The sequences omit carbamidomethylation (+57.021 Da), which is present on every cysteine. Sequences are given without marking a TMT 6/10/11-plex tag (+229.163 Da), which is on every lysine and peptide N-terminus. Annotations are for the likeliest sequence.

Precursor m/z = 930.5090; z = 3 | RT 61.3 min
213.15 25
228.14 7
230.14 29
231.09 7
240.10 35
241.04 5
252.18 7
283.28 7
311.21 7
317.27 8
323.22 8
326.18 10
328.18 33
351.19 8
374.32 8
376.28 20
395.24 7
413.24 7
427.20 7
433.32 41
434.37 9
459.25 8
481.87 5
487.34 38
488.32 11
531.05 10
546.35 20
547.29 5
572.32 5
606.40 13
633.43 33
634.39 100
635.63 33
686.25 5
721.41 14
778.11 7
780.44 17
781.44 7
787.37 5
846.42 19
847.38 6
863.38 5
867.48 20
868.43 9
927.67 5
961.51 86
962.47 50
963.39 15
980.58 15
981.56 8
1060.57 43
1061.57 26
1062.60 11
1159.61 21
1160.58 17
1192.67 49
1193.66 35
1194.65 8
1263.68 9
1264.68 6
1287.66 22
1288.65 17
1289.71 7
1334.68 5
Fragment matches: 376.28 y1, 433.32 y2, 546.35 y3, 633.43 y4, 780.44 y5, 867.48 y6, 980.58 y7, 1192.67 y9, 1263.68 y10, 1334.68 y11, 374.32 b2, 487.34 b3, 634.39 b4, 846.42 b6, 961.51 b7, 1060.57 b8, 1159.61 b9, 1287.66 b10, 459.25 a3, 606.40 a4, 434.37 y2 13C, 488.32 b3 13C, 547.29 y3 13C, 781.44 y5 13C, 847.38 b6 13C, 868.43 y6 13C, 962.47 b7 13C, 981.56 y7 13C, 1061.57 b8 13C, 1160.58 b9 13C, 1193.66 y9 13C, 1264.68 y10 13C, 1288.65 b10 13C
Suggested sequence: SGLFPDDVVQPAAAPDLSFSLGK, almost certain, 99%
Mods: only the fixed ones
Formula: C122[13C]8H203N27[15N]2O38
Monoisotopic mass: 2788.5053 Da
Matched intensity: 69%
Backbone bonds with an ion: 18 of 22
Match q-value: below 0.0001
From protein: Myosin XVB (Myo15b, I7HPW8)
Residues: 2477-2499
Species: Mus musculus
Precursor neutral mass: 2788.505 Da
Order not fixed by the main ion series: S1-G2, P5-D6, P11-A12, P15-D16

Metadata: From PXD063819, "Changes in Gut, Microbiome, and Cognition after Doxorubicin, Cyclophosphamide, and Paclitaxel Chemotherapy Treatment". Organism: Mus musculus. Enzymatic digestion was performed using trypsin. The mass spectrometer was Orbitrap Eclipse. Low-resolution MS/MS; allow 0.5 m/z on fragment masses.